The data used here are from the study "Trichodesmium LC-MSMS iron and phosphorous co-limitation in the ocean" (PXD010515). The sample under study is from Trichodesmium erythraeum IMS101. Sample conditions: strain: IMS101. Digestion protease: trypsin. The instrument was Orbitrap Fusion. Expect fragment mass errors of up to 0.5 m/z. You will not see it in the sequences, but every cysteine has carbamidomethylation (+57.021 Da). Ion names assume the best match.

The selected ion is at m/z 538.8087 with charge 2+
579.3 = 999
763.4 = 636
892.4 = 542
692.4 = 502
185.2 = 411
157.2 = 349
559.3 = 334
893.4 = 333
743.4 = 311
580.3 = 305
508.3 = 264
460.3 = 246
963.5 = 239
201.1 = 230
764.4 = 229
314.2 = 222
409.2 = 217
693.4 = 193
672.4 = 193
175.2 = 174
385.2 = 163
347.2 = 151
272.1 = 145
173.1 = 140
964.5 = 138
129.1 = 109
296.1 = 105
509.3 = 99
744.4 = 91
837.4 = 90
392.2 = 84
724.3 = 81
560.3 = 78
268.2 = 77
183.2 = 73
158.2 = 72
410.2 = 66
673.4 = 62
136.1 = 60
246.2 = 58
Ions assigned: 175.2 = y1 +R, 246.2 = y2 +A, 409.2 = y3 +Y, 508.3 = y4 +V, 579.3 = y5 +A, 692.4 = y6 +I, 347.2 = y6²⁺, 763.4 = y7 +A, 892.4 = y8 +E, 963.5 = y9 +A, 185.2 = b2 +LA, 314.2 = b3 +E, 385.2 = b4 +A, 392.2 = y3-NH3, 296.1 = b3-H2O, 157.2 = a2, 136.1 = immonium Y, 410.2 = y3+i, 509.3 = y4+i, 580.3 = y5+i, 693.4 = y6+i, 764.4 = y7+i, 893.4 = y8+i, 964.5 = y9+i
ID: LAEAIAVYAR
Confidence: almost certain
Precursor error: +0.2 ppm; Matched intensity: 74%; Cleavages seen: 9 of 9; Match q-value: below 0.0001; Species: Trichodesmium erythraeum; Precursor neutral mass: 1075.603 Da